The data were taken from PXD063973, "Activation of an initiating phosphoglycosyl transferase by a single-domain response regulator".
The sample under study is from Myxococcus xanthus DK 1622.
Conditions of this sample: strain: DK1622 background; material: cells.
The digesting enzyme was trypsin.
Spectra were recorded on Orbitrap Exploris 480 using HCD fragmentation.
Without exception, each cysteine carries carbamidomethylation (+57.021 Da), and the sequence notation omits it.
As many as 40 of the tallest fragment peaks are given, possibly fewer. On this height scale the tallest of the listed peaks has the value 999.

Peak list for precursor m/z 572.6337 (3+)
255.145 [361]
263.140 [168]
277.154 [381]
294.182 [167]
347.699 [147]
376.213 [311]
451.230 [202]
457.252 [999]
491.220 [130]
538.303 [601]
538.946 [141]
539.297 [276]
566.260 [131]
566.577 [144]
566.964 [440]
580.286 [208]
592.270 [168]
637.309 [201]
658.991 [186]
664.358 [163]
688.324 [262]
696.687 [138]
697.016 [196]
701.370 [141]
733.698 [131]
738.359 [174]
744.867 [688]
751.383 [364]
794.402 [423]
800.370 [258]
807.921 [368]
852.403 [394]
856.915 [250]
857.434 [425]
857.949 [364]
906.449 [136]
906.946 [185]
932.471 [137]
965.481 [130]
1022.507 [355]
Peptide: KVISEHGLNTWFER
How sure: secure, 99%
Modifications: none
Intensity explained: 36%
Bond coverage: 10 of 13
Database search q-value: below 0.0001
Protein match: UDP-N-acetylglucosamine 2-epimerase (MXAN_1101, Q1DDB2)
Location: 243-256
Protein's organism: Myxococcus xanthus
Stretches of unproven order: S4-E5, F12-R14
Ion assignments: b6 2+ = 347.699, b7 2+ = 376.213, y3 = 451.230, precursor-NH3 3+ = 566.964, y9 2+ = 580.286, y4 = 637.309, y11 2+ = 688.324, y5 = 738.359, y12 2+ = 744.867, y13 2+ = 794.402, y6 = 852.403, y7 = 965.481, y8 = 1022.507